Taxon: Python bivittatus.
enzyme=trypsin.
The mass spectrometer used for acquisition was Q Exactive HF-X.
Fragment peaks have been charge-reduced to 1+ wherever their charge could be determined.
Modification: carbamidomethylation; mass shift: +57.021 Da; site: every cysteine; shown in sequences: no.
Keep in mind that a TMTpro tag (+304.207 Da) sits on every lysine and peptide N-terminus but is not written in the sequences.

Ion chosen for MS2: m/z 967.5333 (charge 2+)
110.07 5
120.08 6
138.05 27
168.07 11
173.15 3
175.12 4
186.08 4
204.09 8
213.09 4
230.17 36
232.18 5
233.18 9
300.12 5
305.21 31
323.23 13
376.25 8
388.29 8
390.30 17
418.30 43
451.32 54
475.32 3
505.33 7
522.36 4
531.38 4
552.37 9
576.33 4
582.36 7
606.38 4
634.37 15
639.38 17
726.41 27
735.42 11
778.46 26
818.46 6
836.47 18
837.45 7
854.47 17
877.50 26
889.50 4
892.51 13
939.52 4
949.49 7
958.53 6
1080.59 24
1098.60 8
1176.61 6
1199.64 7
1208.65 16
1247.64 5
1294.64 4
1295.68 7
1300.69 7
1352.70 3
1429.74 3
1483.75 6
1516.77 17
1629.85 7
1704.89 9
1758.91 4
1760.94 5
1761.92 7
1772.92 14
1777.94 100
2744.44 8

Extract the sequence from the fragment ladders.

A neutral mass of 1933.052 Da follows from the precursor at m/z 967.5333 with charge 2+.

y-ion series, C-terminus onward, starting at 19.018 (water plus a proton):
y1 451.32: +432.30 = K(+304.21)
y2 582.36: +131.04 = M
y3 639.38: +57.02 = G
y4 726.41: +87.03 = S
y5 854.47: +128.06 = Q
y7 1098.60: +244.13 = a gap that fits F + P, or L/I + M (order open)
y8 1199.64: +101.04 = T
y9 1300.69: +101.05 = T
y10 1429.74: +129.05 = E
y11 1516.77: +87.03 = S
The whole peptide (MH+) lies 417.29 above the last y ion, matching L/I with the terminal +304.21

With a proton (1.007) as the starting point, the b ladder from the N-terminus reads:
b1 418.30: +417.29 = L/I with the terminal +304.21
b2 505.33: +87.03 = S
b3 634.37: +129.04 = E
b4 735.42: +101.05 = T
b5 836.47: +101.05 = T
b7 1080.59: +244.12 = a gap that fits F + P, or L/I + M (order open)
b8 1208.65: +128.06 = Q
b9 1295.68: +87.03 = S
b10 1352.70: +57.02 = G
b11 1483.75: +131.05 = M
Remainder from the last b ion to MH+ minus water: 432.30 = K(+304.21)

Together the steps give LSETT[gap 244.12]QSGMK, with each open stretch written as its mass. L is written for L/I.

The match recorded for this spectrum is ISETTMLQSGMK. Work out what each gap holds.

Gap 244.12 -> ML (244.125)
Its calculated mass is 1933.051 Da, and the precursor gives 1933.052.

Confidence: 0.99
Marked peaks: 305.21 [whole tag], 390.30 [a1], 418.30 [b1], 451.32 [y1], 505.33 [b2], 582.36 [y2], 606.38 [a3], 634.37 [b3], 639.38 [y3], 726.41 [y4], 735.42 [b4], 818.46 [b5-18], 836.47 [b5], 837.45 [y5-17], 854.47 [y5], 949.49 [b6-18], 958.53 [precursor-18^2], 1080.59 [b7], 1098.60 [y7], 1199.64 [y8], 1208.65 [b8], 1295.68 [b9], 1300.69 [y9], 1352.70 [b10], 1429.74 [y10], 1483.75 [b11], 1516.77 [y11]